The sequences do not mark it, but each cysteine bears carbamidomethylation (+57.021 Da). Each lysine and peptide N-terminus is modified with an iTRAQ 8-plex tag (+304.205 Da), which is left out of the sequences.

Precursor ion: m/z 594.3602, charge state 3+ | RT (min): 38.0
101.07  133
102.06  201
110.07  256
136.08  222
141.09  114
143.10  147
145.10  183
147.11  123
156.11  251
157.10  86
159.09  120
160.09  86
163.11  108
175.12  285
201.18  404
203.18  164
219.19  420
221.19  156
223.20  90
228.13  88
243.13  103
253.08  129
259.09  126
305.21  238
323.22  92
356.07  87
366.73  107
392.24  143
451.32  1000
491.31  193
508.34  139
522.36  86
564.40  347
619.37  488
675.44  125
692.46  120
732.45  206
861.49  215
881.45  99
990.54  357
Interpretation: SVQLEEVQIK, firm, 99%
Error: +1.8 ppm; Share of listed intensity explained: 44%; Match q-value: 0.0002; Protein: Structural maintenance of chromosomes protein (C7M84_025013, A0A423TZF7); Residues: 365-374; Taxon: Penaeus vannamei; Neutral mass: 1780.059 Da; Residues the ladder does not order: none
Peak labels: y1 at 451.32 | b3 at 619.37 | b6 at 990.54 | y2 at 564.40 | b5 at 861.49 | b4 at 732.45 | immonium E at 102.06 | b2 at 491.31 | b1 at 392.24 | immonium Q at 101.07 | y3-NH3 at 675.44 | y3 at 692.46

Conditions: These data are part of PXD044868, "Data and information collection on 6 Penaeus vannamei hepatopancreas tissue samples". The biological source of the sample is Penaeus vannamei. Conditions of this sample: material: hepatopancreas; treatment: white spot syndrome virus infection; time: 12 h post infection. Digestion was done with trypsin. Source instrument: Q Exactive HF.